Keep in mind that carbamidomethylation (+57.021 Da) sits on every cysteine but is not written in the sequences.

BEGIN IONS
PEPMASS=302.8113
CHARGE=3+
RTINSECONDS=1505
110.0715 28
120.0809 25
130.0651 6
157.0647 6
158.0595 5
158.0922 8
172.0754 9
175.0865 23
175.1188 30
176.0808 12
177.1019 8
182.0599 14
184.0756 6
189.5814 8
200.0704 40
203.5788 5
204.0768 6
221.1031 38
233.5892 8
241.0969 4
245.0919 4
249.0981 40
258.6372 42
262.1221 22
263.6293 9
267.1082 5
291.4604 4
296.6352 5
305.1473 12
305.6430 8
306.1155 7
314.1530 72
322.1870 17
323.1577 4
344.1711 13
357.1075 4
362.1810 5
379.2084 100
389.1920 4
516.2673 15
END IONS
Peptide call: NFEHGFR
Reliability: 99%
Competing matches: none close
Formula: C41H55N13O11; Error: -2.6 ppm; Protein match: Mesoderm induction early response protein 2 (MIER2, Q8N344); Measured neutral mass: 905.412 Da; Order not fixed by the main ion series: N1-F2
Annotation: 110.0715 H immonium, 120.0809 F immonium, 158.0922 y1-NH3, 175.1188 y1, 245.0919 b2-NH3, 249.0981 int. EH-H2O, 258.6372 y4 2+, 267.1082 int. EH, 314.1530 y5-H2O 2+, 322.1870 y2, 323.1577 y5 2+, 362.1810 y3-NH3, 379.2084 y3, 516.2673 y4

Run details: The sample was sourced from Homo sapiens. Digestion was done with trypsin. The fragments were produced by HCD.